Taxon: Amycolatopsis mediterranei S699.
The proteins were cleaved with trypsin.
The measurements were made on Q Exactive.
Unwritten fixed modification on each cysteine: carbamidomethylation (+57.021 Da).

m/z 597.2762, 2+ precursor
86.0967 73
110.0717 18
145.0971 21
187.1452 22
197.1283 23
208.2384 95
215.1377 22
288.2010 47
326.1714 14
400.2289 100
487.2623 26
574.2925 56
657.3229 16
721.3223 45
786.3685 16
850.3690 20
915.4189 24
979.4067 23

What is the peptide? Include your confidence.
LTEEM[Oxidation]SSPAGR [99%]

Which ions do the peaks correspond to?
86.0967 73 immonium L/I
110.0717 18 unknown
145.0971 21 unknown
187.1452 22 a2+
197.1283 23 b2-H2O+
208.2384 95 unknown
215.1377 22 b2+
288.2010 47 unknown
326.1714 14 b3-H2O+
400.2289 100 y4+
487.2623 26 y5+
574.2925 56 y6+
657.3229 16 unknown
721.3223 45 y7+
786.3685 16 y8-CH4SO+
850.3690 20 y8+
915.4189 24 y9-CH4SO+
979.4067 23 y9+

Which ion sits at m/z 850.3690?
At m/z 850.3690: y8+, corresponding to the last 8 residues (EMSSPAGR), charge 1+.

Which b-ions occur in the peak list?
b2.